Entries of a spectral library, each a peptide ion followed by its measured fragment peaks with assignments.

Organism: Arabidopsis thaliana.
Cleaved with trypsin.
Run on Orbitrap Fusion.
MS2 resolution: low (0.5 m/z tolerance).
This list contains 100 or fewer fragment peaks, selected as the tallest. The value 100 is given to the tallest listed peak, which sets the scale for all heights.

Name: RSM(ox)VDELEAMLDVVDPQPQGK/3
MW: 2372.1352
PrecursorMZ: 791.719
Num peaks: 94
129.20 17 a1 or y1-18
136.15 24
147.18 27 y1
175.14 21
183.26 17
185.18 16
204.15 17 y2
211.24 17
215.29 21 y4^2+
226.25 23 b2-18
227.31 17
245.27 18
300.27 14
314.19 12 y3-18
328.41 11
355.33 12
359.39 11
360.23 22
429.32 85 y4
430.39 25 y4 13C
431.32 28
466.53 19
488.70 34 b8^2+
489.50 22
515.28 17
524.45 91 b9^2+
525.48 25
566.45 17
589.89 34 b10^2+
590.52 20
646.53 35 b11^2+
653.46 18
654.47 100 y6
655.53 32 y6 13C
680.64 15
688.59 14
704.06 43 b12^2+
769.49 72 y7
770.48 41 y7 13C
782.73 37
847.48 32 b7
853.46 16
868.57 63 y8
869.55 42 y8 13C
870.43 18
871.40 17
906.72 17
910.68 29
967.64 34 y9
976.53 55 b8
977.50 25 b8 13C
982.57 16
1047.61 87 b9
1048.58 45 b9 13C
1049.62 21
1051.65 20
1082.68 50 y10
1083.68 34 y10 13C
1122.82 10
1178.63 55 b10
1179.68 31 b10 13C
1180.70 12
1195.81 18 y11
1196.74 15 y11 13C
1203.82 7
1208.20 8
1240.67 7
1291.84 7 b11
1292.62 12
1293.70 6
1312.91 5
1326.87 4 y12
1327.94 4 y12 13C
1332.64 5
1334.00 5
1341.92 5
1405.83 3
1406.84 13 b12
1407.78 9 b12 13C
1408.71 6
1424.79 4
1425.80 4
1505.76 3 b13
1506.80 6
1512.79 2
1518.00 1
1519.82 2
1529.91 1
1604.79 1 b14
1605.85 2
1720.08 6 b15
1720.95 3 b15 13C
1728.84 1
1902.00 1
ID confidence: very high, 99%